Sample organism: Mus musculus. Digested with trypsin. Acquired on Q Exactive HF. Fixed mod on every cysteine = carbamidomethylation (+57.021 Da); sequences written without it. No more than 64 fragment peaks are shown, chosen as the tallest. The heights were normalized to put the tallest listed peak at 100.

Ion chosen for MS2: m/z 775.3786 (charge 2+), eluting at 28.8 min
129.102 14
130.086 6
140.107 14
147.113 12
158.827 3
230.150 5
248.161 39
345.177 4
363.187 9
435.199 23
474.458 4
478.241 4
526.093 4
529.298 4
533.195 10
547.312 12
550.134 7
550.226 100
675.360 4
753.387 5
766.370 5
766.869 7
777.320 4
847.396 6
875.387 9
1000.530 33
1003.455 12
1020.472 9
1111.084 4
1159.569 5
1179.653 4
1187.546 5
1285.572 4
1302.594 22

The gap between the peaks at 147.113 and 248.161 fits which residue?
Spacing 101.048 -> threonine (T), residue mass 101.048.

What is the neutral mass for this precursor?
1548.743 Da, i.e. (m/z − 1.00728) × 2.

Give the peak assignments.
147.113 is y1, 248.161 is y2, 363.187 is y3, 547.312 is y4, 675.360 is y5, 1000.530 is y8, 435.199 is b3, 550.226 is b4, 875.387 is b7, 1003.455 is b8, 1302.594 is b10, 129.102 is y1-H2O, 130.086 is y1-NH3, 230.150 is y2-H2O, 345.177 is y3-H2O, 529.298 is y4-H2O, 533.195 is b4-NH3, 1285.572 is b10-NH3, 847.396 is a7, 766.370 is precursor-H2O^2, 766.869 is precursor-NH3^2

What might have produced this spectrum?
RYDDPEVQK[+56.0262]DTK
Estimated confidence: 90%